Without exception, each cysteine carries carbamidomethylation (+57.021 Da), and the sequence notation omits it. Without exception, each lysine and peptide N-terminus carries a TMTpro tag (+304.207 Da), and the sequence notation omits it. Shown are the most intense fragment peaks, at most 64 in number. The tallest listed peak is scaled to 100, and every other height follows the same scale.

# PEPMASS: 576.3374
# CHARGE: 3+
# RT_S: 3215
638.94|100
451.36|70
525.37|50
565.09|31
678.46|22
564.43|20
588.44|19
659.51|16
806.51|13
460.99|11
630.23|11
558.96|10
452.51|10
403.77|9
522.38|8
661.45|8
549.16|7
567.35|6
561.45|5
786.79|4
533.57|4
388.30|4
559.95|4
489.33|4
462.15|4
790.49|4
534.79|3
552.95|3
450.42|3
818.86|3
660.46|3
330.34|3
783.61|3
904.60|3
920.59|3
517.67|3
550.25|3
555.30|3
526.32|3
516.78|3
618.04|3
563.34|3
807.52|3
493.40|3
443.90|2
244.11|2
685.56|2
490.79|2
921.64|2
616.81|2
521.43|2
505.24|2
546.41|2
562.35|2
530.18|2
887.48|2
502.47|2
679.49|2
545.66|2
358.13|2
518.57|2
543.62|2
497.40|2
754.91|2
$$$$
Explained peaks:
451.36	y1 +K
564.43	y2 +L
678.46	y3 +N
489.33	b2 +AL
588.44	b3 +V
659.51	b4 +A
806.51	b5 +M[+15.9949]
403.77	b5++
920.59	b6 +N
460.99	b6++
525.37	b7++ +E
638.94	b9++ +NL
661.45	y3-NH3
790.49	y4-NH3
452.51	y1 isotope
679.49	y3 isotope
Ranking:
1) ALVAM[+15.9949]NENLK (0.99)
Mods: oxidation on M5
Formula: C63[13C]14H133N15[15N]4O22S
Monoisotopic mass: 1725.9944 Da
Precursor mass error: -2.4 ppm
Explained intensity: 67%
Bond coverage: 8 of 9
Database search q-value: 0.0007
Organism: Homo sapiens
Residues the ladder does not order: A1-L2

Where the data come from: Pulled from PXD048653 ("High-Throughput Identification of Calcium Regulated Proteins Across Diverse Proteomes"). The sample analysed here came from Homo sapiens. Digestion enzyme: trypsin. Spectra from Orbitrap Eclipse, fragmentation method CID. Fragment tolerance: 0.5 m/z.